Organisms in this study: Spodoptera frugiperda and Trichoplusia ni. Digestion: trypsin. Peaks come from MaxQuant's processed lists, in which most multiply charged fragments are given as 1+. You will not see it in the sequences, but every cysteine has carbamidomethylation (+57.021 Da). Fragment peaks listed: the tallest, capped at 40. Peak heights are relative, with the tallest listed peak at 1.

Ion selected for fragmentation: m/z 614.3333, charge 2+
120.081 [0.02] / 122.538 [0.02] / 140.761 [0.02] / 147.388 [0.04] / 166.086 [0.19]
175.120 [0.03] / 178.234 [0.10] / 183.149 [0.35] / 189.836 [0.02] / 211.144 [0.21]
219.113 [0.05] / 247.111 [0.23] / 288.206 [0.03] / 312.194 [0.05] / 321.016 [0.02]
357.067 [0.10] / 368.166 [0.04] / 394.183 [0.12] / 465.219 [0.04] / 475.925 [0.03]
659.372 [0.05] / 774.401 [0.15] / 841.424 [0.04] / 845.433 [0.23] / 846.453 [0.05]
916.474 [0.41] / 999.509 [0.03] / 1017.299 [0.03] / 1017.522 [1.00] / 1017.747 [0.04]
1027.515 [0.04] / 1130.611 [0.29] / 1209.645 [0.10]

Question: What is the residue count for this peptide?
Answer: Its length is 11 residues.

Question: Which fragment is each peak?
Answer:
175.120,y1 +R
288.206,y2 +L
659.372,y5 +EEL
774.401,y6 +D
845.433,y7 +A
916.474,y8 +A
1017.522,y9 +T
1130.611,y10 +L
211.144,b2 +PL
312.194,b3 +T
999.509,y9-H2O
183.149,a2

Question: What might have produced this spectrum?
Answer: PLTAADEELLR
P(correct): 0.99

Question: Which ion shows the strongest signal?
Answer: The ion y9 gives the peak at m/z 1017.522; it corresponds to the last 9 residues (TAADEELLR), charge 1+.

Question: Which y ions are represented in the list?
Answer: y1, y2, y5, y6, y7, y8, y9 and y10.

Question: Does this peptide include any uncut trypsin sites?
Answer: No site was missed.